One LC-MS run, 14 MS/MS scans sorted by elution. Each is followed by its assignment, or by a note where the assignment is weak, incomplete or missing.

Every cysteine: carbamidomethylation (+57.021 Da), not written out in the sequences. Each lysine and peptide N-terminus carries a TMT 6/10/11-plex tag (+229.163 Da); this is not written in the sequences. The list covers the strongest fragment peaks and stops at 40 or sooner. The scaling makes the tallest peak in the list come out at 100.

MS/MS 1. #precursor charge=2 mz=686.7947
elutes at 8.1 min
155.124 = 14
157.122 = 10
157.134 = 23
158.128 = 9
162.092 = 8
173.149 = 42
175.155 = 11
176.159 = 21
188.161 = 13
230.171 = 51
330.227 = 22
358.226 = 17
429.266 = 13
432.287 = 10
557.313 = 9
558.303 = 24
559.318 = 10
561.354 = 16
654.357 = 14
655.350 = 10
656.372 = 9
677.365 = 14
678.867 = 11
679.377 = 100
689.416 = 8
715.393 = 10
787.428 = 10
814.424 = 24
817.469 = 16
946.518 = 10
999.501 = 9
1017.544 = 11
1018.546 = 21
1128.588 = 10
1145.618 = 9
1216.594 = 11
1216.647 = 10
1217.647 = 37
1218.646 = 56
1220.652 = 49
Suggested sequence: no peptide assigned

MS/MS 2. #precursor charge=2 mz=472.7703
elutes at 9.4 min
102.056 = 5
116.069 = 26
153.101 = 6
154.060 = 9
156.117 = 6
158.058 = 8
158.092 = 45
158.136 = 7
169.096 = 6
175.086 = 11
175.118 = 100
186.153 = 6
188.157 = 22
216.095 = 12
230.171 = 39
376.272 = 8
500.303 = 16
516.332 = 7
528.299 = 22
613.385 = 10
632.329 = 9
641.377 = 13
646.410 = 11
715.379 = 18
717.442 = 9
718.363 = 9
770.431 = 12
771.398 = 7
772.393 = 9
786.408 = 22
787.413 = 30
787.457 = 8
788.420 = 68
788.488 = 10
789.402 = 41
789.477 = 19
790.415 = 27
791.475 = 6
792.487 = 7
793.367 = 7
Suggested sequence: unidentified

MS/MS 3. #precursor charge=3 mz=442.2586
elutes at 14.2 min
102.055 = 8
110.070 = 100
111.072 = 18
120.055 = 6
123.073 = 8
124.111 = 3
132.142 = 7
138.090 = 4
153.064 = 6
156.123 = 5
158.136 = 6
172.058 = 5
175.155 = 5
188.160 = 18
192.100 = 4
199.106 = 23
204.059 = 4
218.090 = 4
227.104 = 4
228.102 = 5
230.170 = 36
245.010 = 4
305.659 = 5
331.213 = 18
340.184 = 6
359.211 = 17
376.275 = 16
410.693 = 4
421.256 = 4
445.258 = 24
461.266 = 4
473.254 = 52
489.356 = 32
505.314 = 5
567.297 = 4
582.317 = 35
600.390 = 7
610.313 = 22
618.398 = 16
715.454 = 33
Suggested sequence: ENHPELK, probability 90%
Formula: C53[13C]8H99N13[15N]2O17 | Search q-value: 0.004 | Stretches of unproven order: none
Fragment ions: 110.07 immonium H | 473.25 b2 | 230.17 whole tag | 582.32 a3 | 715.45 y4 | 489.36 y2 | 445.26 a2 | 610.31 b3 | 331.21 a1 | 111.07 immonium H 13C | 359.21 b1 | 618.40 y3 | 376.28 y1 | 102.06 immonium E | 600.39 y3-H2O | 340.18 internal PEL | 305.66 b3++

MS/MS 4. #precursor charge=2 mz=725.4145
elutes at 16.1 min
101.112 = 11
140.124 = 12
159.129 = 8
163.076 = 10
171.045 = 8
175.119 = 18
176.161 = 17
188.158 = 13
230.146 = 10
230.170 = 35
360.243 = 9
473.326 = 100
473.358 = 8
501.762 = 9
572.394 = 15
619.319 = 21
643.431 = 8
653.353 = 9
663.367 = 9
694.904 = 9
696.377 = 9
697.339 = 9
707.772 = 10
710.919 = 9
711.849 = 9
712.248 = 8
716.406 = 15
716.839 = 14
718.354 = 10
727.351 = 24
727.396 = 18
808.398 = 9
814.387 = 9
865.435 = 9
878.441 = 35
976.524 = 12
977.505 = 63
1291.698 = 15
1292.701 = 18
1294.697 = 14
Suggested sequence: ASGSSTSAVPK, probability 60%
Fragment ions: 473.33 y2 | 977.51 b9 | 878.44 b8 | 230.17 whole tag | 619.32 b5 | 572.39 y3 | 716.41 parent-H2O++ | 360.24 a2 | 643.43 y4

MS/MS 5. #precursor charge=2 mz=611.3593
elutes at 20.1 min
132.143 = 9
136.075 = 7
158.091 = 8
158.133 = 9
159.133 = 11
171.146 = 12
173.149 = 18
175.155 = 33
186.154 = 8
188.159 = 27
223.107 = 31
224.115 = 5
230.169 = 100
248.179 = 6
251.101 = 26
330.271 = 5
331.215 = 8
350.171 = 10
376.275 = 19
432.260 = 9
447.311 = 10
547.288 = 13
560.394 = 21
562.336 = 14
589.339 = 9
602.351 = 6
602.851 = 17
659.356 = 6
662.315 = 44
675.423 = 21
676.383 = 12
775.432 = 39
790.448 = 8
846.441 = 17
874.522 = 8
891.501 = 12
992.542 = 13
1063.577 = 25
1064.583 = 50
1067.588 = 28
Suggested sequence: TTDDLAK, probability 95%
Formula: C47[13C]8H94N10[15N]2O18 | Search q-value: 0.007 | Stretches of unproven order: none
Fragment ions: 230.17 whole tag | 662.32 b4 | 675.42 y4 | 560.39 y3 | 376.28 y1 | 602.85 parent-NH3++ | 846.44 b6 | 547.29 b3 | 891.50 y6 | 447.31 y2 | 432.26 b2 | 331.22 b1 | 790.45 y5 | 602.35 parent-H2O++

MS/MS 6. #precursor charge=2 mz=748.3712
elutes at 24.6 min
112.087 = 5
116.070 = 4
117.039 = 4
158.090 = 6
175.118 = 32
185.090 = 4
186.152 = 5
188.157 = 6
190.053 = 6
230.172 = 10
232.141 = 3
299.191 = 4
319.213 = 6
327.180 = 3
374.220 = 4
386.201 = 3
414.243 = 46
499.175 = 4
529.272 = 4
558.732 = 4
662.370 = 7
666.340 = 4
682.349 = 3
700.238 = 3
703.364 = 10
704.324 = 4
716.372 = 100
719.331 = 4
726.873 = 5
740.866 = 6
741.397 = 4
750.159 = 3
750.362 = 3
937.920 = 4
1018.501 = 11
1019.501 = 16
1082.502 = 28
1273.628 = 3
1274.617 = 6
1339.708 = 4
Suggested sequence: SGM(+15.99)AVFEDPAAR, probability 65%
Fragment ions: 716.37 parent-CH4SO++ | 414.24 y4 | 175.12 y1 | 1082.50 b8 | 1018.50 b8-CH4SO | 158.09 y1-NH3 | 112.09 immonium R-NH3 | 374.22 b2 | 529.27 y5

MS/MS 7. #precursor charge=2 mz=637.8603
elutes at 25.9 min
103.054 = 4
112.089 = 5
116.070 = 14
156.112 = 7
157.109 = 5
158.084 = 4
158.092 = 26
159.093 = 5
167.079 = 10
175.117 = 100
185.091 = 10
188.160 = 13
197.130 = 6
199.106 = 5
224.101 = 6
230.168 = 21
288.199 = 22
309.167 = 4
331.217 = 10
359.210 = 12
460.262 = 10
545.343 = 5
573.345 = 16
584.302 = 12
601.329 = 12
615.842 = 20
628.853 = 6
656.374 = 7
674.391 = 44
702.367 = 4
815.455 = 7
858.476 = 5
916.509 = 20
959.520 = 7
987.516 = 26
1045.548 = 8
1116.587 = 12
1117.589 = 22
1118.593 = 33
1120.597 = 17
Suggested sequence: no confident match

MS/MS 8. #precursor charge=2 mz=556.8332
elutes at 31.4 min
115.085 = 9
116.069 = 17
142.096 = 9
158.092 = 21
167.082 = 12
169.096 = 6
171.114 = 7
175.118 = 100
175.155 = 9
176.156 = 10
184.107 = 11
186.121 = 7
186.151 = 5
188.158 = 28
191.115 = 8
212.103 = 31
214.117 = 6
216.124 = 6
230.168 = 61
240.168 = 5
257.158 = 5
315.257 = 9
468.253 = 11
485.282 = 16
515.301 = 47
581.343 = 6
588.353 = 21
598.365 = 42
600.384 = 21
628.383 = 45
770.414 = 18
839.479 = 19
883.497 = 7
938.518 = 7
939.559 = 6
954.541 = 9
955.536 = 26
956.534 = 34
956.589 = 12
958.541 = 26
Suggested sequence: LGDIPNVR, probability 90%
Formula: C46[13C]4H86N13[15N]O14 | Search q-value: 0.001 | Stretches of unproven order: G2-D3, P5-N6
Fragment ions: 175.12 y1 | 230.17 whole tag | 515.30 b3 | 628.38 b4 | 598.37 y5 | 212.10 internal PN | 158.09 y1-NH3 | 839.48 b6 | 770.41 y7 | 485.28 y4 | 468.25 y4-NH3 | 184.11 internal PN-CO | 315.26 a1 | 581.34 y5-NH3 | 214.12 internal NV | 257.16 y2-NH3

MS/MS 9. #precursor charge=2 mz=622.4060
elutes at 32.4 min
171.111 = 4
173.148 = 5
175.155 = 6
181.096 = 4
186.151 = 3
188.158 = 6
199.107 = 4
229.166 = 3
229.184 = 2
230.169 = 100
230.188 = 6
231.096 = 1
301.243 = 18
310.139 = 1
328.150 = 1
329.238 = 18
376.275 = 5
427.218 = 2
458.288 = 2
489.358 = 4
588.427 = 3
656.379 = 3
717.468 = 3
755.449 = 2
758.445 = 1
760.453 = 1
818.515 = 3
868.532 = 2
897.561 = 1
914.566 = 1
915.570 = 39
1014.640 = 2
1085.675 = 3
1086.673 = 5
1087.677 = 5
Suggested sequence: VPTEVIK, probability 95%
Formula: C52[13C]8H104N10[15N]2O15 | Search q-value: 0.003 | Stretches of unproven order: none
Fragment ions: 230.17 whole tag | 915.57 y6 | 329.24 b1 | 301.24 a1 | 376.28 y1 | 489.36 y2 | 588.43 y3 | 818.52 y5 | 656.38 b4 | 717.47 y4 | 755.45 b5 | 427.22 internal PTEV | 868.53 b6 | 458.29 y6++ | 310.14 internal PTE-H2O | 897.56 y6-H2O | 328.15 internal PTE

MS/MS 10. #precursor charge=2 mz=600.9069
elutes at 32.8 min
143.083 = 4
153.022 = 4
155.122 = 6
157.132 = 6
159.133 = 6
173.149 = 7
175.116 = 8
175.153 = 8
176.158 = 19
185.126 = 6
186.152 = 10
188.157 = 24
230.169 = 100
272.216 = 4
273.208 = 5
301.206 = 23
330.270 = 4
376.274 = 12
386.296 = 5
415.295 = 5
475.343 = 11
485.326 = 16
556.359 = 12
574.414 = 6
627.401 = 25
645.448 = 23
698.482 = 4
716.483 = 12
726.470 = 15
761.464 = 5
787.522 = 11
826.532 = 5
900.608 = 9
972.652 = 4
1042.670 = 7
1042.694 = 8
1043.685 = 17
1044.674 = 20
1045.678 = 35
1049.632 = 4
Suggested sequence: ALAAAVVK, probability 98%
Formula: C50[13C]8H103N11[15N]2O13 | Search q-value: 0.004 | Stretches of unproven order: none
Fragment ions: 230.17 whole tag | 627.40 b5 | 645.45 y4 | 301.21 b1 | 485.33 b3 | 726.47 b6 | 376.27 y1 | 716.48 y5 | 556.36 b4 | 475.34 y2 | 787.52 y6 | 900.61 y7 | 574.41 y3 | 386.30 a2 | 273.21 a1

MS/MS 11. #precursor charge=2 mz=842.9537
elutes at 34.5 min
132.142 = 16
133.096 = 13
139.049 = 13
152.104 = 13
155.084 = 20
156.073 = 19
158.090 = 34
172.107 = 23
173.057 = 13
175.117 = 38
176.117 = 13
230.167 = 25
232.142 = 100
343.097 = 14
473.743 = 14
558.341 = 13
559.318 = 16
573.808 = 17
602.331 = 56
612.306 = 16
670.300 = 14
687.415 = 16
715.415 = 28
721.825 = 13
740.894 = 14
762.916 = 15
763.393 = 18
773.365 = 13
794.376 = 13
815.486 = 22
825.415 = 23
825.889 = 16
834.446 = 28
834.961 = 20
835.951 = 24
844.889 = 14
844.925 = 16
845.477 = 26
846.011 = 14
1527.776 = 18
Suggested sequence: GVSELQPGELVDGR, probability 70%
Fragment ions: 232.14 y2 | 602.33 b4 | 175.12 y1 | 158.09 y1-NH3 | 834.45 parent-NH3++ | 715.42 b5 | 230.17 whole tag | 825.42 y8-NH3 | 559.32 y5

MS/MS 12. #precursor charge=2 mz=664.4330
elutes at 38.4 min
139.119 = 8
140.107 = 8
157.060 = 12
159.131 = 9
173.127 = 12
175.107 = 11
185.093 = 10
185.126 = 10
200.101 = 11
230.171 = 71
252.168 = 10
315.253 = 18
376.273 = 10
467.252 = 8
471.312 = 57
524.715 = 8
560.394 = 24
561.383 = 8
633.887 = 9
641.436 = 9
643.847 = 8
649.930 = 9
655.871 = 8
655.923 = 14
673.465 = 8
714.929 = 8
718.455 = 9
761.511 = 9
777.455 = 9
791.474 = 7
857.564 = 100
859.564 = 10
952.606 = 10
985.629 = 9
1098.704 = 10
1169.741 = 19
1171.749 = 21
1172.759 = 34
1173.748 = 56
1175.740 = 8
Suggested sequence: LQPSLALK, probability 30%
Fragment ions: 857.56 y6 | 230.17 whole tag | 471.31 b2 | 560.39 y3 | 315.25 a1 | 655.92 parent-NH3++ | 952.61 b7 | 376.27 y1 | 985.63 y7

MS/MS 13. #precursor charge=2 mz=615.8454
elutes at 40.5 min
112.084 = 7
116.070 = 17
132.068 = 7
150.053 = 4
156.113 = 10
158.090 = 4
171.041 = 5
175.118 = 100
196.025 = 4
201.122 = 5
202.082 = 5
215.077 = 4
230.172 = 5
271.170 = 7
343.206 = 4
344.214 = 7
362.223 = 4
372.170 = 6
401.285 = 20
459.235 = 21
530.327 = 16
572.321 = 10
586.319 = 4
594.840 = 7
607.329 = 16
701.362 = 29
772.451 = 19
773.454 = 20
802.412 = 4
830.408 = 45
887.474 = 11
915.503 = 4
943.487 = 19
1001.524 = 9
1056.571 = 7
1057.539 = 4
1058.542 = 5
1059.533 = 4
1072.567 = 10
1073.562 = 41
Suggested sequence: NDLEELLR, probability 95%
Formula: C50[13C]4H92N13[15N]O18 | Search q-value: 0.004 | Stretches of unproven order: none
Fragment ions: 175.12 y1 | 830.41 b5 | 701.36 b4 | 459.24 b2 | 401.29 y3 | 943.49 b6 | 772.45 y6 | 530.33 y4 | 607.33 parent-NH3++ | 887.47 y7 | 572.32 b3 | 1056.57 b7 | 344.21 b1 | 802.41 a5 | 158.09 y1-NH3

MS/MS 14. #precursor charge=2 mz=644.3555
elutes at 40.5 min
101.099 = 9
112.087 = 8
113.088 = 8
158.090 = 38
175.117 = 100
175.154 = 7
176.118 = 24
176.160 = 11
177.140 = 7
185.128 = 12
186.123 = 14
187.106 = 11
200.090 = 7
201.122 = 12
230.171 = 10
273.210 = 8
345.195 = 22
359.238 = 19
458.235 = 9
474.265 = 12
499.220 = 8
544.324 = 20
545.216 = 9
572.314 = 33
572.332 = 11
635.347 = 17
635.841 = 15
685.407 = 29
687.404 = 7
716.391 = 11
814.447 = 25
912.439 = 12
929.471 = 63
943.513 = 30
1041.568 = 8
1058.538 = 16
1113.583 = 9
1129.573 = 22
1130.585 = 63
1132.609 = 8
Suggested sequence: DNLLEDIAR, probability 85%
Formula: C52[13C]4H95N14[15N]O19 | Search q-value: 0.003 | Stretches of unproven order: N2-L3, I7-A8
Fragment ions: 175.12 y1 | 929.47 b6 | 158.09 y1-NH3 | 572.31 b3 | 943.51 y8 | 685.41 b4 | 814.45 b5 | 345.20 b1 | 544.32 a3 | 359.24 y3 | 635.35 parent-H2O++ | 635.84 parent-NH3++ | 474.27 y4 | 912.44 b6-NH3 | 185.13 internal IA | 716.39 y6 | 230.17 whole tag | 1113.58 b8 | 112.09 immonium R-NH3

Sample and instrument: Recorded for this sample: organism: Haematococcus pluvialis; material: extracellular vesicles from culture medium; treatment: high light (350 µmol/m2/s) and sodium acetate (45 mM) stress; extract: exosome protein extraction kit, tryptic peptides; method: TMT labelling, HPLC fractionation, LC-MS/MS. Protease: trypsin.